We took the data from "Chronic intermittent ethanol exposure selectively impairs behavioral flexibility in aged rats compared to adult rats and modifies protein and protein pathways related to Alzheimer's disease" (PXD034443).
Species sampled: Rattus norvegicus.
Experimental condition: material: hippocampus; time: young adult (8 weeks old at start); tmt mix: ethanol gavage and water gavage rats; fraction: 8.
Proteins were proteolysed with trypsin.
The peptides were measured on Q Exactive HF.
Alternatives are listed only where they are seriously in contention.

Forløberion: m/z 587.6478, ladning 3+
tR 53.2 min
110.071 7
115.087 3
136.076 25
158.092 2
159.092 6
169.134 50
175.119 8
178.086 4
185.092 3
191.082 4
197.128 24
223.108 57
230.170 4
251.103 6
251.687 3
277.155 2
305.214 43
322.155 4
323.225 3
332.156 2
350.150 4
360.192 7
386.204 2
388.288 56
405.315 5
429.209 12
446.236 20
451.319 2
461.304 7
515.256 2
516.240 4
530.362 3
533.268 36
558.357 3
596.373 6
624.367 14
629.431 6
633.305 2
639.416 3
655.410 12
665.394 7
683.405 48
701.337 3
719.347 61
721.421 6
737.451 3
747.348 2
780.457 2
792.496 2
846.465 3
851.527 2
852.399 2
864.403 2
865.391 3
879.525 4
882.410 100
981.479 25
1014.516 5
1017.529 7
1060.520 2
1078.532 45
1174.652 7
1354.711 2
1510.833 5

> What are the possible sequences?
SYK[+304.2071]PVYWSPSSR
Assignment confidence: very high, 99%
Also possible: n/a

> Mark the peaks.
175.119	y1
446.236	y4
533.268	y5
719.347	y6
882.410	y7
981.479	y8
1078.532	y9
1510.833	y10
251.103	b2
683.405	b3
780.457	b4
879.525	b5
158.092	y1-17
332.156	y3-17
429.209	y4-17
515.256	y5-18
516.240	y5-17
701.337	y6-18
864.403	y7-18
865.391	y7-17
1060.520	y9-18
665.394	b3-18
223.108	a2
655.410	a3
851.527	a5
169.134	internal-PV-28
185.092	internal-SP
197.128	internal-PV
322.155	internal-YW-28
350.150	internal-YW
360.192	internal-PVY
530.362	internal-K[+304.2071]P
596.373	internal-YK[+304.2071]
629.431	internal-K[+304.2071]PV
633.305	internal-PVYWS
792.496	internal-YK[+304.2071]PV
136.076	Y immonium
159.092	W immonium
305.214	tag ion

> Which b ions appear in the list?
b2, b3, b4 and b5.

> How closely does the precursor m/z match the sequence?
The calculated value is m/z 587.6479, and the resulting error is -0.1 ppm.

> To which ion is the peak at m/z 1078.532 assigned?
That's y9 at m/z 1078.532, in other words the last 9 residues (PVYWSPSSR), charge 1+.

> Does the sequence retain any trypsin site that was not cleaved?
No site was missed.